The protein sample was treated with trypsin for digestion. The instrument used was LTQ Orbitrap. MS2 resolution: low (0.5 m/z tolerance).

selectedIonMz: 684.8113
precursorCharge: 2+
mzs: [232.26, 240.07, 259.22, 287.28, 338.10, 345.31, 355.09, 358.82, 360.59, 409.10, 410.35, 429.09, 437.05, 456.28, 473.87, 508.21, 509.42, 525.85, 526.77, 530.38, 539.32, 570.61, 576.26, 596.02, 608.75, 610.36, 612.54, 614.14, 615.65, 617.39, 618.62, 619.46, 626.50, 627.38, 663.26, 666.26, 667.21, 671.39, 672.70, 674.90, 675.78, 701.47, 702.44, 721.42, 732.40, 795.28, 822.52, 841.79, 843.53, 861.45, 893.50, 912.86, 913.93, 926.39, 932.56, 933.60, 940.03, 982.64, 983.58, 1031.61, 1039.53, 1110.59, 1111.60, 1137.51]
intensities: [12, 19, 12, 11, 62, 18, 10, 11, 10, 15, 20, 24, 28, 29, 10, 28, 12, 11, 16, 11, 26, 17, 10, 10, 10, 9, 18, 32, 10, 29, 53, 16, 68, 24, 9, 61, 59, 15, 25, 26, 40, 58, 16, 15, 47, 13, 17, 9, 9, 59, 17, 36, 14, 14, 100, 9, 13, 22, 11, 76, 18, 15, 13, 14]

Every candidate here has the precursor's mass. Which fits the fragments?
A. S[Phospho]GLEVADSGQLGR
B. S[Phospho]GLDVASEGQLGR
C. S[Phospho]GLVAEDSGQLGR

Answer C: S[Phospho]GLVAEDSGQLGR.

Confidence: confident, 99%
Explained peaks:
m/z 932.56: y9
m/z 1031.61: y10
m/z 338.10: b3
m/z 861.45: y8
m/z 732.40: y7
m/z 675.78: parent-H2O(2+)
m/z 617.39: y6
m/z 456.28: y4-NH3
m/z 508.21: b5
m/z 539.32: b6-H3PO4
m/z 410.35: b5-H3PO4
m/z 345.31: y3
m/z 1039.53: b11-H3PO4
m/z 926.39: b10-H3PO4
m/z 1137.51: b11
m/z 232.26: y2
m/z 530.38: y5
m/z 933.60: y9 M+1